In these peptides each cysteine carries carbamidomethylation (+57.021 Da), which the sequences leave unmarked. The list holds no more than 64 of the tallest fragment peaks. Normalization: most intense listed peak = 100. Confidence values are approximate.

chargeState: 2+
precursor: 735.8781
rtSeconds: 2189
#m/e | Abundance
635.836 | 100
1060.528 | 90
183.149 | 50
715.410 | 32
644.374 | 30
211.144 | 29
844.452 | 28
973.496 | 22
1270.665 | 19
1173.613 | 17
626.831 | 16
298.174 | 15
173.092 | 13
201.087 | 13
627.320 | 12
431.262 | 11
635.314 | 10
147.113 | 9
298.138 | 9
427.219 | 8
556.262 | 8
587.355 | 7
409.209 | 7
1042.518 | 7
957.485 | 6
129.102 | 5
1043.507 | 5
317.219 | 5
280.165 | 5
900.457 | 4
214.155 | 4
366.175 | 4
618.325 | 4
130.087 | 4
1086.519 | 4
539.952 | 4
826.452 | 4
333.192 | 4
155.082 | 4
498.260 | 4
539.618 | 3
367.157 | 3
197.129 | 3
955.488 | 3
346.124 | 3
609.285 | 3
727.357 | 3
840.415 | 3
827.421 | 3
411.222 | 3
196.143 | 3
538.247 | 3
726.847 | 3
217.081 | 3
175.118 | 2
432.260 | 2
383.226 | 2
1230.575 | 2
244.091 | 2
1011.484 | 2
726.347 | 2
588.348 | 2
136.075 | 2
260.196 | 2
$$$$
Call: AEPLSEEAGGVNGLK
Est. probability: 0.99
Other contenders: none in contention
Modifications: none | Chemical formula: C62H103N17O24 | Monoisotopic mass: 1469.7362 Da | Explained intensity: 86% | Source protein: Alsin (ALS2, Q96Q42) | Protein's organism: Homo sapiens | Neutral mass: 1469.742 Da
Assignments:
* 129.102 = y1-H2O
* 130.087 = y1-NH3
* 147.113 = y1
* 173.092 = a2
* 183.149 = internal PL-CO
* 201.087 = b2
* 211.144 = internal PL
* 217.081 = internal SE
* 260.196 = y2
* 280.165 = internal PLS-H2O
* 298.138 = b3
* 298.174 = internal PLS
* 317.219 = y3
* 346.124 = internal SEE
* 383.226 = a4
* 411.222 = b4
* 427.219 = internal EPLS
* 431.262 = y4
* 498.260 = b5
* 556.262 = internal PLSEE
* 587.355 = y6
* 609.285 = b6-H2O
* 626.831 = y13-H2O 2+
* 627.320 = y13-NH3 2+
* 635.836 = y13 2+
* 644.374 = y7
* 715.410 = y8
* 727.357 = parent-NH3 2+
* 827.421 = y9-NH3
* 844.452 = y9
* 955.488 = y10-H2O
* 973.496 = y10
* 1042.518 = y11-H2O
* 1043.507 = y11-NH3
* 1060.528 = y11
* 1173.613 = y12
* 1270.665 = y13

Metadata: Derived from Homo sapiens. Fragment ions were generated by HCD.